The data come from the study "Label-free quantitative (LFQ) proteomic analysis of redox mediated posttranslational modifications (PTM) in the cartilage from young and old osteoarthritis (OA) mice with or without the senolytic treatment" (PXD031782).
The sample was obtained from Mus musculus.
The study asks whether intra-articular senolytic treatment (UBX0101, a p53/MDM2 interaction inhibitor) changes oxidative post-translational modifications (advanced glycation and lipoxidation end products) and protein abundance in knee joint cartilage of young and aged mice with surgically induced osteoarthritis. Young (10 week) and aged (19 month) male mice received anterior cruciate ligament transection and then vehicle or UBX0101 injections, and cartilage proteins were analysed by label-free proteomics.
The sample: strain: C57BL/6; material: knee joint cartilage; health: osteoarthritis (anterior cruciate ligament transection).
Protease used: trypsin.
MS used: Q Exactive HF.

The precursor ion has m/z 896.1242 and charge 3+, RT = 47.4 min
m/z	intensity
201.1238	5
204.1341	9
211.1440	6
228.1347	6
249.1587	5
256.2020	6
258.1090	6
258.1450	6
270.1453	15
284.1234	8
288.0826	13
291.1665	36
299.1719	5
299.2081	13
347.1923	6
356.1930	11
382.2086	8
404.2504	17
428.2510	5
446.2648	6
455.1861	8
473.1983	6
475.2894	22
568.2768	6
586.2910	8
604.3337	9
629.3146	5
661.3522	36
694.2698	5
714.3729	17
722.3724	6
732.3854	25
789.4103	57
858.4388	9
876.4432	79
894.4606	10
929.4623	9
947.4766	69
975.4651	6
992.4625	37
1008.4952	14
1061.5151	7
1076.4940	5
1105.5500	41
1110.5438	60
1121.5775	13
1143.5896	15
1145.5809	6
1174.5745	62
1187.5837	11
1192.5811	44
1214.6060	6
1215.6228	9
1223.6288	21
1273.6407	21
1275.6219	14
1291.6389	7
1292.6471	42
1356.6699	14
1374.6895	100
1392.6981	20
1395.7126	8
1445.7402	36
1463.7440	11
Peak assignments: 201.1238 (internal-LS), 204.1341 (y2), 258.1090 (internal-AGE), 258.1450 (internal-KE), 291.1665 (y3), 299.2081 (b2), 404.2504 (y4), 428.2510 (b3), 475.2894 (y5), 604.3337 (y6), 661.3522 (y7), 714.3729 (b6), 732.3854 (y8), 789.4103 (y9), 858.4388 (y10-H2O), 876.4432 (y10), 929.4623 (y11-H2O), 947.4766 (y11), 992.4625 (b8), 1105.5500 (b9), 1110.5438 (y12), 1174.5745 (b10-H2O), 1192.5811 (b10), 1223.6288 (y13), 1273.6407 (b11-H2O), 1291.6389 (b11), 1374.6895 (b12-H2O), 1392.6981 (b12), 1395.7126 (y15), 1445.7402 (b13-H2O), 1463.7440 (b13)
Suggested sequence: (cam)-LKEGTQYDLSVTALYASGAGEALSGK
Confidence: 0.65
Alternatives: LK(cam)EGTQYDLSVTALYASGAGEALSGK (confidence 0.05); something unlisted (confidence 0.30)
Positional isomers that this scan does not fully resolve.